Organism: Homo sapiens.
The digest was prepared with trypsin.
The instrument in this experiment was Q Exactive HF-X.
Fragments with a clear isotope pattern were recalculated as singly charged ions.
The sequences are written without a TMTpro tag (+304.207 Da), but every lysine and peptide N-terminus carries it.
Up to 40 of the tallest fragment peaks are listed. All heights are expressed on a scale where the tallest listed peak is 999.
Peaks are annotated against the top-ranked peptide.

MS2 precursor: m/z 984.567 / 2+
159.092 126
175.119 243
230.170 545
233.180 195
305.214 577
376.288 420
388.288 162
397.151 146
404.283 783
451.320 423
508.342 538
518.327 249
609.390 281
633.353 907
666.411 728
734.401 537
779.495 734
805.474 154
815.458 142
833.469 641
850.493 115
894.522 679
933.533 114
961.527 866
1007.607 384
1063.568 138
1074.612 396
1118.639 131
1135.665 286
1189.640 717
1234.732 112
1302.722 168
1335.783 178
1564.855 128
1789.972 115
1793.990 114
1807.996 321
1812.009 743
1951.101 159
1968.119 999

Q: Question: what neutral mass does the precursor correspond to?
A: (m/z − 1.00728) × 2 = 1967.119 Da.

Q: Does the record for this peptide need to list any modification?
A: Negative.

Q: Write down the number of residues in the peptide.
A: Residues: 13.

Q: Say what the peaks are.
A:
305.214: cleaved tag
376.288: a1
404.283: b1
451.320: y1
508.342: y2
518.327: b2
609.390: y3
633.353: b3
666.411: y4
734.401: b4
779.495: y5
805.474: a5
815.458: b5-H2O
833.469: b5
894.522: y6
933.533: a6
961.527: b6
1007.607: y7
1074.612: b7
1118.639: y8-NH3
1135.665: y8
1189.640: b8
1234.732: y9
1302.722: b9
1335.783: y10
1564.855: y12
1968.119: precursor

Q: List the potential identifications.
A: {"VNDTVQIDLGTGK": "99%"}

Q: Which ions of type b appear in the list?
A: b1, b2, b3, b4, b5, b6, b7, b8 and b9.

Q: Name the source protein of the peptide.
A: Small ribosomal subunit protein eS4, Y isoform 1 (RPS4Y1, P22090), residues 156 to 168 (not unique: other genes encoding it, 1).

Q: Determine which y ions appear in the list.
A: y1, y2, y3, y4, y5, y6, y7, y8, y9, y10 and y12.

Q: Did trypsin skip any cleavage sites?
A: No missed sites.